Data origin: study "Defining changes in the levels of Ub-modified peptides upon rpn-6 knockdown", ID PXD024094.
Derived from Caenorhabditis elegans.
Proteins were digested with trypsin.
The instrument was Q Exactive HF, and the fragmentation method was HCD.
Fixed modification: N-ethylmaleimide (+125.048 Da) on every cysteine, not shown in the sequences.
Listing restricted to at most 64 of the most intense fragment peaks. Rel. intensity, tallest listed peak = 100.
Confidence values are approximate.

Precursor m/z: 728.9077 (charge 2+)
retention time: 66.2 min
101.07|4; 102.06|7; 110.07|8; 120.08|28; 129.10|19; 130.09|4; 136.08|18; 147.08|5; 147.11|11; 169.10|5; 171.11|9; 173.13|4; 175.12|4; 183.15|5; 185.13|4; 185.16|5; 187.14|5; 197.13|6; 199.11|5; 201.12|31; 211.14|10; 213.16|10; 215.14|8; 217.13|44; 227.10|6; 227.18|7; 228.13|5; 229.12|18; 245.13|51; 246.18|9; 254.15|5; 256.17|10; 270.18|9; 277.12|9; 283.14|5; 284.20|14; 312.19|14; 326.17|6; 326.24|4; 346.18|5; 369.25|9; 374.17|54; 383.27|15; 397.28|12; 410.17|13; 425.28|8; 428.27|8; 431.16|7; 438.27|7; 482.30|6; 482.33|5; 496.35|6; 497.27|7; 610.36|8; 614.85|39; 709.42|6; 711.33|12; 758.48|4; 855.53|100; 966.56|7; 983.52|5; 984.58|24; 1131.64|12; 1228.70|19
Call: VEPFEPGQTLIVK
Chance of being right: 0.99
Formula: C68H109N15O20; Share of listed intensity explained: 52%; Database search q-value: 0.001; Protein's organism: Caenorhabditis elegans; Cleavage: one end was not made by the enzyme
Fragment annotation:
147.11,y1 +K
246.18,y2 +V
758.48,y7
855.53,y8 +P
428.27,y8²⁺
984.58,y9 +E
1131.64,y10 +F
1228.70,y11 +P
614.85,y11²⁺
229.12,b2 +VE
326.17,b3 +P
129.10,y1-H2O
130.09,y1-NH3
966.56,y9-H2O
201.12,a2
283.14,PGQ internal
326.24,LIV internal
374.17,EPF internal
497.27,PGQTL internal
610.36,PGQTLI internal
101.07,imm(Q)
102.06,imm(E)
120.08,imm(F)